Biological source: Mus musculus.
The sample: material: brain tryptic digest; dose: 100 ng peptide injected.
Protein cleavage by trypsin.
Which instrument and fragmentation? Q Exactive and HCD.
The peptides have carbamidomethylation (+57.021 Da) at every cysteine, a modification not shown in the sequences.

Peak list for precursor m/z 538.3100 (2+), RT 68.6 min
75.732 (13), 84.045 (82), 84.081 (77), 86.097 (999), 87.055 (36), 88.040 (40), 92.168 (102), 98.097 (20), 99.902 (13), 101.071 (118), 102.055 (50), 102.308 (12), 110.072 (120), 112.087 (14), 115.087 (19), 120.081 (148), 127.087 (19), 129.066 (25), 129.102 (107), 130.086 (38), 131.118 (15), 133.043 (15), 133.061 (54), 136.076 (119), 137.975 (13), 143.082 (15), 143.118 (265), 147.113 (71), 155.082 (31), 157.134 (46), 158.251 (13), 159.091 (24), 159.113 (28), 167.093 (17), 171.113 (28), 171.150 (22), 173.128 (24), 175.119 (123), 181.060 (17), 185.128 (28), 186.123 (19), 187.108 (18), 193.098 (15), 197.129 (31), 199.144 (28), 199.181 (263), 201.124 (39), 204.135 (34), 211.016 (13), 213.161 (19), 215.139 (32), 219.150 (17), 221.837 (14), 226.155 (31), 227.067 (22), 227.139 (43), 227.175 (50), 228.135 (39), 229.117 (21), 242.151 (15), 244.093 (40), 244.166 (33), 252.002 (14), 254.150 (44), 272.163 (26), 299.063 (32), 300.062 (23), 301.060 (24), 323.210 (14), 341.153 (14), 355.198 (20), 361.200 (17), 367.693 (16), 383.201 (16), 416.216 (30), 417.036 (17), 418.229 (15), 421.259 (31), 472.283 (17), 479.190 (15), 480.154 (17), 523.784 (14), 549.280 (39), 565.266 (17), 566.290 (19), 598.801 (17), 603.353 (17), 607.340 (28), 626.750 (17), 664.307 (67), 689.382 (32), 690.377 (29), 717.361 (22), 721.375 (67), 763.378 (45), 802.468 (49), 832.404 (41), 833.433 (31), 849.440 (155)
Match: LIQNWFVR - confident, 98%
Modifications: none; Elemental formula: C52H78N14O11; Mass error: +7.4 ppm; Explained intensity: 44%; Bonds covered: 5 of 7; Source protein: Threonine synthase-like 1 (Thnsl1, Q8BH55); Neutral mass: 1074.605 Da; Order not fixed by the main ion series: F6-V7
Interpreted peaks:
86.097  imm. L/I
199.181  a2
849.440  y6
120.081  imm. F
175.119  y1
101.071  imm. Q
84.045  imm. Q-NH3
721.375  y5
227.175  b2
832.404  y6-NH3
87.055  imm. N
421.259  y3
607.340  y4
159.091  imm. W
112.087  imm. R-NH3